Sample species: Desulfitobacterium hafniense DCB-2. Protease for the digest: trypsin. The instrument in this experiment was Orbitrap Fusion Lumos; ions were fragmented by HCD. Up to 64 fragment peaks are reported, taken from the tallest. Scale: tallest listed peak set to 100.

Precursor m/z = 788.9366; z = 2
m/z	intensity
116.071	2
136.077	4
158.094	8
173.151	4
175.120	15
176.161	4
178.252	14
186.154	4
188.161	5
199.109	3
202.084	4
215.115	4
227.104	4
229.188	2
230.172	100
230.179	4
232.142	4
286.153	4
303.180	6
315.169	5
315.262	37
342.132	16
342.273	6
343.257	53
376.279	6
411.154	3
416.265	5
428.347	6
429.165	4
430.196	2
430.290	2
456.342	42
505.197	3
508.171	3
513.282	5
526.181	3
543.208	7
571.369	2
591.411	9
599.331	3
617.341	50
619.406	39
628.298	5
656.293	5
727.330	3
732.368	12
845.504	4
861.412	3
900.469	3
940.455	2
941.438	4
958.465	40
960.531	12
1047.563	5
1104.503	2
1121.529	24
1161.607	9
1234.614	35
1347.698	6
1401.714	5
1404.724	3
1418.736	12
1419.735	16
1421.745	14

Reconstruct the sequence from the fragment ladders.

The neutral mass calculated from the precursor m/z 788.9366 and charge 2+ is 1575.859 Da.

y ladder from the C-terminus, baseline water + proton = 19.018:
y1 175.120: +156.102 = R
y2 232.142: +57.022 = G
y3 303.180: +71.038 = A
y4 416.265: +113.085 = L/I
y6 617.341: +201.076 = a gap (could be N + S, in either order)
y7 732.368: +115.027 = D
y8 861.412: +129.044 = E
y9 958.465: +97.053 = P
y10 1121.529: +163.064 = Y
y11 1234.614: +113.085 = L/I
Remaining mass between the last y ion and MH+: 342.25 = L/I with the terminal +229.16

The b ions, taken from the N-terminus, build up from a proton (1.007):
b1 343.257: +342.250 = L/I with the terminal +229.16
b2 456.342: +113.085 = L/I
b3 619.406: +163.064 = Y
b5 845.504: +226.098 = a gap (could be E + P, in either order)
b6 960.531: +115.027 = D
b7 1047.563: +87.032 = S
b8 1161.607: +114.044 = N

Sequence matched: [TMT6plex]-ILYPEDSNLAGR (theoretical mass 1575.846 Da). Caveat: nothing in these steps tells L from I.

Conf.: 99%
Interpreted peaks: [(230.172, "tag ion"), (343.257, "b1"), (617.341, "y6"), (456.342, "b2"), (958.465, "y9"), (619.406, "b3"), (315.262, "a1"), (1234.614, "y11"), (1121.529, "y10"), (342.132, "int(PED)"), (175.120, "y1"), (732.368, "y7"), (960.531, "b6"), (591.411, "a3"), (1161.607, "b8"), (158.094, "y1-NH3"), (543.208, "int(PEDSN)"), (303.180, "y3"), (428.347, "a2"), (656.293, "int(PEDSNL)"), (1047.563, "b7"), (416.265, "y4"), (315.169, "int(SNL)"), (513.282, "y5-NH3"), (941.438, "y9-NH3"), (202.084, "int(SN)"), (286.153, "y3-NH3"), (845.504, "b5"), (227.104, "int(PE)"), (232.142, "y2"), (215.115, "y2-NH3"), (136.077, "immonium Y"), (429.165, "int(PEDS)"), (861.412, "y8"), (199.109, "int(PE-CO)"), (599.331, "y6-H2O"), (505.197, "int(YPED)"), (1104.503, "y10-NH3"), (940.455, "y9-H2O"), (430.196, "int(DSNL)")]